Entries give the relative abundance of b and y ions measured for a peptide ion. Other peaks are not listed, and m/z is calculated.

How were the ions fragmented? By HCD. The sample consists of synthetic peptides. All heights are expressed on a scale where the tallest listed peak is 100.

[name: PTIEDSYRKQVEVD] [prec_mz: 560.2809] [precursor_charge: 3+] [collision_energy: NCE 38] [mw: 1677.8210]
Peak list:
134.045: 49 <y1>
199.108: 100 <b2>
233.113: 49 <y2>
312.192: 14 <b3>
362.156: 3 <y3>
441.234: 13 <b4>
461.224: 2 <y4>
481.733: 8 <b8²⁺>
545.780: 12 <b9²⁺>
556.261: 16 <b5>
562.291: 11 <y9²⁺>
609.809: 34 <b10²⁺>
619.804: 7 <y10²⁺>
659.344: 13 <b11²⁺>
684.326: 14 <y11²⁺>
717.378: 3 <y6>
723.865: 10 <b12²⁺>
740.868: 13 <y12²⁺>
773.399: 2 <b13²⁺>
791.391: 17 <y13²⁺>
873.479: 4 <y7>
962.458: 4 <b8>
1036.542: 3 <y8>
1090.553: 4 <b9>
1123.574: 10 <y9>
1218.611: 2 <b10>
1238.601: 9 <y10>
1367.644: 15 <y11>
END

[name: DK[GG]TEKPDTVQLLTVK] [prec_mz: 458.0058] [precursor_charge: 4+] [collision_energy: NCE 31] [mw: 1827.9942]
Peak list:
147.113: 48 <y1>
230.114: 8 <b3²⁺>
230.660: 7 <y4²⁺>
246.181: 32 <y2>
287.202: 4 <y5²⁺>
343.833: 3 <b8³⁺>
347.229: 77 <y3>
358.682: 13 <b5²⁺>
407.209: 8 <b6²⁺>
460.313: 80 <y4>
464.722: 15 <b7²⁺>
515.246: 77 <b8²⁺>
557.329: 26 <y10²⁺>
564.780: 21 <b9²⁺>
573.397: 100 <y5>
628.810: 13 <b10²⁺>
701.456: 95 <y6>
716.357: 80 <b5>
800.524: 8 <y7>
901.572: 10 <y8>
928.437: 15 <b7>
1016.599: 6 <y9>
1029.485: 18 <b8>
1128.553: 5 <b9>
END

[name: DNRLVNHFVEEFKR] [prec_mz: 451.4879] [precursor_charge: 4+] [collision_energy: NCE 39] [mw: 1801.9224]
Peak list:
175.119: 100 <y1>
193.593: 7 <b3²⁺>
225.645: 49 <y3²⁺>
230.077: 4 <b2>
290.166: 1 <y4²⁺>
303.214: 90 <y2>
354.687: 4 <y5²⁺>
364.526: 8 <y8³⁺>
386.178: 69 <b3>
404.222: 13 <y6²⁺>
425.220: 64 <b7²⁺>
450.282: 63 <y3>
477.756: 7 <y7²⁺>
498.754: 24 <b8²⁺>
499.262: 49 <b4>
546.285: 8 <y8²⁺>
548.288: 7 <b9²⁺>
563.306: 3 <y13³⁺>
579.325: 40 <y4>
598.331: 27 <b5>
612.810: 3 <b10²⁺>
708.367: 63 <y5>
709.383: 20 <y11²⁺>
712.374: 65 <b6>
807.436: 31 <y6>
849.433: 20 <b7>
954.504: 17 <y7>
996.501: 1 <b8>
END

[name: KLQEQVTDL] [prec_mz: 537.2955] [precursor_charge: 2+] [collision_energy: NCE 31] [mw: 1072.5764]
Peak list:
132.102: 67 <y1>
242.186: 10 <b2>
247.129: 100 <y2>
314.177: 15 <b5²⁺>
348.177: 23 <y3>
370.245: 27 <b3>
414.235: 21 <b7²⁺>
447.245: 3 <y4>
499.287: 19 <b4>
627.346: 73 <b5>
726.414: 72 <b6>
827.462: 34 <b7>
942.489: 82 <b8>
END

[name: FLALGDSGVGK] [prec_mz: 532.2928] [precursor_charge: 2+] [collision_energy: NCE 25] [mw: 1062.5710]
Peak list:
204.134: 6 <y2>
261.160: 100 <b2>
303.203: 1 <y3>
332.197: 62 <b3>
360.224: 2 <y4>
366.698: 2 <y8²⁺>
402.217: 5 <y9²⁺>
445.281: 6 <b4>
447.256: 7 <y5>
458.759: 4 <y10²⁺>
562.283: 4 <y6>
619.305: 50 <y7>
732.389: 29 <y8>
803.426: 90 <y9>
916.510: 5 <y10>
END

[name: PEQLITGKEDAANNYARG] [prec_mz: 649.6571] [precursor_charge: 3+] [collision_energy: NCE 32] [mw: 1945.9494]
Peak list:
227.103: 78 <b2>
232.140: 8 <y2>
303.178: 17 <y3>
347.667: 1 <y6²⁺>
355.161: 100 <b3>
466.241: 21 <y4>
468.245: 52 <b4>
498.772: 6 <b9²⁺>
540.739: 1 <y10²⁺>
556.285: 10 <b10²⁺>
580.284: 33 <y5>
581.329: 16 <b5>
591.804: 4 <b11²⁺>
604.786: 18 <y11²⁺>
627.322: 2 <b12²⁺>
633.297: 32 <y12²⁺>
682.377: 7 <b6>
683.821: 75 <y13²⁺>
694.327: 53 <y6>
739.398: 5 <b7>
740.363: 58 <y14²⁺>
741.365: 10 <b14²⁺>
765.364: 48 <y7>
796.905: 40 <y15²⁺>
836.401: 43 <y8>
860.934: 33 <y16²⁺>
867.493: 3 <b8>
925.456: 33 <y17²⁺>
951.428: 49 <y9>
996.536: 2 <b9>
1080.470: 45 <y10>
1111.563: 1 <b10>
1208.565: 6 <y11>
1265.587: 17 <y12>
1366.635: 23 <y13>
1479.719: 5 <y14>
END

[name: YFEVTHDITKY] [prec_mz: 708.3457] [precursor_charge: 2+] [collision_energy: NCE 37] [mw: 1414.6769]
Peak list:
182.081: 17 <y1>
310.176: 48 <y2>
311.139: 100 <b2>
320.171: 6 <y5²⁺>
388.701: 3 <y6²⁺>
411.224: 16 <y3>
439.224: 29 <y7²⁺>
440.182: 48 <b3>
446.695: 2 <b7²⁺>
488.759: 2 <y8²⁺>
524.308: 8 <y4>
539.250: 5 <b4>
553.280: 3 <y9²⁺>
626.814: 2 <y10²⁺>
639.335: 15 <y5>
640.298: 5 <b5>
776.394: 20 <y6>
877.441: 19 <y7>
892.384: 36 <b7>
976.510: 11 <y8>
1005.468: 8 <b8>
1105.552: 15 <y9>
1252.621: 5 <y10>
END

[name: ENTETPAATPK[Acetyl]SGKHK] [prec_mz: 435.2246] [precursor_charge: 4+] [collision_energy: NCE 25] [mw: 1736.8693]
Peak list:
147.113: 3 <y1>
244.093: 3 <b2>
345.140: 3 <b3>
388.556: 100 <y11³⁺>
412.243: 35 <y7²⁺>
422.238: 22 <y12³⁺>
462.767: 18 <y8²⁺>
474.183: 6 <b4>
498.285: 33 <y9²⁺>
498.935: 3 <y14³⁺>
533.804: 37 <y10²⁺>
575.231: 6 <b5>
582.330: 77 <y11²⁺>
632.854: 15 <y12²⁺>
697.375: 2 <y13²⁺>
823.478: 7 <y7>
END

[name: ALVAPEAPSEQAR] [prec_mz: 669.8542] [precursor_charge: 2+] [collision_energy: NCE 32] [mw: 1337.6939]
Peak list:
175.119: 4 <y1>
185.128: 40 <b2>
284.197: 49 <b3>
344.175: 3 <y6²⁺>
355.234: 7 <b4>
374.215: 3 <y3>
379.693: 3 <y7²⁺>
492.741: 39 <y9²⁺>
528.259: 8 <y10²⁺>
590.289: 2 <y5>
687.342: 39 <y6>
758.379: 26 <y7>
887.422: 11 <y8>
984.474: 100 <y9>
1055.512: 20 <y10>
1154.580: 5 <y11>
END

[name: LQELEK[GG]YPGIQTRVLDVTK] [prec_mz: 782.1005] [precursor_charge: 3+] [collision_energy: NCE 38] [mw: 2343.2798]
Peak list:
147.113: 38 <y1>
242.150: 76 <b2>
248.160: 43 <y2>
347.229: 18 <y3>
371.193: 41 <b3>
462.256: 9 <y4>
663.891: 58 <y12²⁺>
745.422: 17 <y13²⁺>
830.509: 3 <y7>
866.491: 5 <y14²⁺>
931.557: 11 <y8>
1059.616: 13 <y9>
1229.721: 14 <y11>
1326.774: 100 <y12>
1489.837: 18 <y13>
1514.785: 5 <b12>
END

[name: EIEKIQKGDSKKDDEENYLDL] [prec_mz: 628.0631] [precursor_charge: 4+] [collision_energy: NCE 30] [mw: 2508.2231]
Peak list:
132.102: 71 <y1>
243.134: 9 <b2>
247.129: 100 <y2>
360.213: 3 <y3>
372.177: 3 <b3>
500.271: 2 <b4>
521.282: 4 <b9²⁺>
613.356: 3 <b5>
624.978: 4 <b16³⁺>
628.846: 8 <b11²⁺>
632.966: 1 <y16³⁺>
662.992: 47 <b17³⁺>
670.660: 1 <y17³⁺>
691.328: 2 <y11²⁺>
717.346: 53 <b18³⁺>
741.414: 3 <b6>
755.041: 11 <b19³⁺>
756.373: 2 <y19³⁺>
793.383: 20 <b20³⁺>
794.067: 17 <y20³⁺>
807.920: 3 <b14²⁺>
869.509: 1 <b7>
872.442: 2 <b15²⁺>
936.963: 6 <b16²⁺>
993.984: 15 <b17²⁺>
1041.557: 4 <b9>
1075.516: 11 <b18²⁺>
END

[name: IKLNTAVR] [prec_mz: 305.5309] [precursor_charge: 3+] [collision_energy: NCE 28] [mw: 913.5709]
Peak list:
137.597: 1 <y2²⁺>
173.116: 1 <y3²⁺>
175.119: 70 <y1>
223.640: 2 <y4²⁺>
242.186: 12 <b2>
274.187: 100 <y2>
285.684: 2 <b5²⁺>
345.224: 72 <y3>
355.270: 4 <b3>
401.251: 49 <y7²⁺>
446.272: 26 <y4>
469.313: 3 <b4>
560.315: 56 <y5>
570.361: 2 <b5>
673.399: 43 <y6>
END

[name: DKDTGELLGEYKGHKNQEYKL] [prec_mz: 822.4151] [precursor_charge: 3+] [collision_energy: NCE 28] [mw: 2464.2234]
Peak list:
244.129: 50 <b2>
260.197: 50 <y2>
359.156: 55 <b3>
423.260: 25 <y3>
460.204: 15 <b4>
517.225: 5 <b5>
530.283: 5 <y8²⁺>
552.303: 5 <y4>
558.793: 15 <y9²⁺>
646.268: 15 <b6>
680.361: 5 <y5>
704.373: 20 <y11²⁺>
759.352: 15 <b7>
772.373: 10 <b14²⁺>
794.404: 15 <y6>
797.405: 40 <y13²⁺>
836.420: 15 <b15²⁺>
853.947: 30 <y14²⁺>
872.436: 10 <b8>
910.489: 30 <y15²⁺>
922.499: 15 <y7>
957.471: 5 <b17²⁺>
975.010: 15 <y16²⁺>
1003.521: 60 <y17²⁺>
1021.993: 20 <b18²⁺>
1054.045: 60 <y18²⁺>
1058.500: 10 <b10>
1059.558: 10 <y8>
1103.524: 35 <b19²⁺>
1111.558: 100 <y19²⁺>
1116.580: 20 <y9>
END

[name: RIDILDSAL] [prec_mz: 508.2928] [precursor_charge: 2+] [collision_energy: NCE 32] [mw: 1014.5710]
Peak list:
132.102: 66 <y1>
203.139: 25 <y2>
270.192: 2 <b2>
290.171: 2 <y3>
306.197: 7 <b5²⁺>
363.711: 3 <b6²⁺>
385.219: 26 <b3>
407.227: 2 <b7²⁺>
498.303: 80 <b4>
611.388: 52 <b5>
726.414: 100 <b6>
813.446: 83 <b7>
884.484: 69 <b8>
END